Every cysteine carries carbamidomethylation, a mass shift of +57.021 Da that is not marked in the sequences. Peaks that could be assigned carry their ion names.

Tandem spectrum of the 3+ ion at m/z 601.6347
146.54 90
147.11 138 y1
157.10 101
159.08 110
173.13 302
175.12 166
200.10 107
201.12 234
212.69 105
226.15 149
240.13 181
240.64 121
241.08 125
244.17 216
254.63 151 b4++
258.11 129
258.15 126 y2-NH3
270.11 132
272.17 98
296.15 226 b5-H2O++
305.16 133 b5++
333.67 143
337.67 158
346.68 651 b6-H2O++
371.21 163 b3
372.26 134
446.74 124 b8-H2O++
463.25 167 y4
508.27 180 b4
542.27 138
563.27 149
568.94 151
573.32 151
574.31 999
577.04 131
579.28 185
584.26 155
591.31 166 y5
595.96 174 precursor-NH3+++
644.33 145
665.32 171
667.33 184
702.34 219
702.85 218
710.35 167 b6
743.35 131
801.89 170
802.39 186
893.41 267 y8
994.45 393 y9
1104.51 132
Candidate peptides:
1. RVDHTTVTGNMQTSQK [confident, 99%]
Modifications: none; Chemical formula: C72H123N25O27S; Mass error: +4.5 ppm; Matched intensity: 33%; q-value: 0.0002; Precursor neutral mass: 1801.882 Da

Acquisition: The sample comes from Mus musculus. The sample: strain: C57; material: sensorimotor cortex homogenate; treatment: alpha-synuclein preformed fibrils; time: 3 months post-injection; extract: phosphopeptide enrichment (PolyMAC). Digested with trypsin. Mass spectrometer: Orbitrap Fusion Lumos. Fragmentation method: HCD.